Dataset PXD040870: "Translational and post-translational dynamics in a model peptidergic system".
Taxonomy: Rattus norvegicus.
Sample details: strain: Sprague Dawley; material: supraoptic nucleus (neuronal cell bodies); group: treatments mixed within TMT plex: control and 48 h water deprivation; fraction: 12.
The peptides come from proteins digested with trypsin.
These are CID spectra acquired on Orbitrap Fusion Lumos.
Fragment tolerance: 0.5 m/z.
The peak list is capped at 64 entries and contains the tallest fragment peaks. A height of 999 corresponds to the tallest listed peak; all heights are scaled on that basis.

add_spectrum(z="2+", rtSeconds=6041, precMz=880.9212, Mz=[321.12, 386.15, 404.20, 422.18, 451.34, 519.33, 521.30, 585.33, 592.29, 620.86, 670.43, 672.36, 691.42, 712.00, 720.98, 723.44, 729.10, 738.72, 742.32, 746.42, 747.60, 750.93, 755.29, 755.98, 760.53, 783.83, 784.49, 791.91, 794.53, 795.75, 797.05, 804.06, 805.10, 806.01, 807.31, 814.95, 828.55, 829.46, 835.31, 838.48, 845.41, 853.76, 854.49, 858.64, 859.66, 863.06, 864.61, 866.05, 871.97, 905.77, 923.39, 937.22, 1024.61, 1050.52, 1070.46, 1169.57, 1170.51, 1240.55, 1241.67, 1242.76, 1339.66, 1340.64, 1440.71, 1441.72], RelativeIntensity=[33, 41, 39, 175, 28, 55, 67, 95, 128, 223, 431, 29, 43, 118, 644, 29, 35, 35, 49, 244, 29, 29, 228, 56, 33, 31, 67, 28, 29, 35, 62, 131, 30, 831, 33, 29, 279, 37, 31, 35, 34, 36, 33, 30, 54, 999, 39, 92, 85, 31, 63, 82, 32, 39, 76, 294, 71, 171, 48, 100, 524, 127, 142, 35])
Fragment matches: 321.12 is y3 +STN, 422.18 is y4 +T, 521.30 is y5 +V, 592.29 is y6 +A, 691.42 is y7 +V, 838.48 is y8 +F, 923.39 is b5, 1070.46 is b6 +F, 1169.57 is b7 +V, 1240.55 is b8 +A, 1339.66 is b9 +V, 1440.71 is b10 +T, 404.20 is y4-H2O, 871.97 is p-H2O(2+), 1170.51 is b7 M+1, 1241.67 is b8 M+1, 1340.64 is b9 M+1, 1441.72 is b10 M+1
Hits:
1. [TMTpro]-MDENEFVAVTSTN | secure, 99%
Formula: C68[13C]7H118N16[15N]2O28S; Calculated monoisotopic mass: 1759.8259 Da; Precursor mass error: +1.1 ppm; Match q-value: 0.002; Protein: Dihydropyrimidinase-related protein 4 (Dpysl4, Q62951); Position in protein: 367-379; Protein's organism: Rattus norvegicus; Observed mass: 1759.828 Da; Cleavage: one end was not made by the enzyme